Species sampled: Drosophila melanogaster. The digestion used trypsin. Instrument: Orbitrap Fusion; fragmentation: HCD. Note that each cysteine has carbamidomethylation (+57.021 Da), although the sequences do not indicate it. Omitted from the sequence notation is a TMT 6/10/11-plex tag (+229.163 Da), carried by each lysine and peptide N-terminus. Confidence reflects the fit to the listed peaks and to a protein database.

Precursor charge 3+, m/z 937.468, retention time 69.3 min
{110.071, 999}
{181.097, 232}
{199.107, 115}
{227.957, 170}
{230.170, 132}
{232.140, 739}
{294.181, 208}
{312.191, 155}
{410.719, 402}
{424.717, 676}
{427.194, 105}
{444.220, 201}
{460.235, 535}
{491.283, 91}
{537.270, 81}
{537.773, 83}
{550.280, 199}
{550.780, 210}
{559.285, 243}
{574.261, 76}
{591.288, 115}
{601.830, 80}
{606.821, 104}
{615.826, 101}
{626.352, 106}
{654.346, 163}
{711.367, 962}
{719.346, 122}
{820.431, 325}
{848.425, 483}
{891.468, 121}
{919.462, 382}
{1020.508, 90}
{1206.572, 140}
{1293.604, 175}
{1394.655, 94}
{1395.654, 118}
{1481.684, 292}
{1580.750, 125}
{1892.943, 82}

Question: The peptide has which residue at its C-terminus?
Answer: Arginine (R)

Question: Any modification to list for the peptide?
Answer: No, nothing to report.

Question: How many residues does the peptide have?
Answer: 25 residues.

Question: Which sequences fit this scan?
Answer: {"GFGYGHAPTLVSTSGESTIQFPDGR": "99%"}

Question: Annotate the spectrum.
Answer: 110.07 -> imm(H); 181.10 -> int. PT-H2O; 199.11 -> int. PT; 230.17 -> tag ion; 232.14 -> y2; 294.18 -> int. PTL-H2O; 312.19 -> int. PTL; 424.72 -> b6^2; 427.19 -> y4-NH3; 444.22 -> y4; 460.24 -> b7^2; 491.28 -> b3; 550.28 -> b9-H2O^2; 550.78 -> b9-H2O^2+i; 559.29 -> b9^2; 574.26 -> y5-NH3; 591.29 -> y5; 606.82 -> b10-H2O^2; 615.83 -> b10^2; 626.35 -> a4; 654.35 -> b4; 711.37 -> b5; 719.35 -> y6; 820.43 -> a6; 848.43 -> b6; 891.47 -> a7; 919.46 -> b7; 1020.51 -> y9; 1206.57 -> y11; 1293.60 -> y12; 1394.66 -> y13; 1395.65 -> y13+i; 1481.68 -> y14; 1580.75 -> y15

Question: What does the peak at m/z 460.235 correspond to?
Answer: Assignment for m/z 460.235: b7^2, i.e. the first 7 residues (GFGYGHA), charge 2+.

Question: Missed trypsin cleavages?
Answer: No missed sites.

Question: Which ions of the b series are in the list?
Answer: b3, b4, b5, b6, b7, b9 and b10.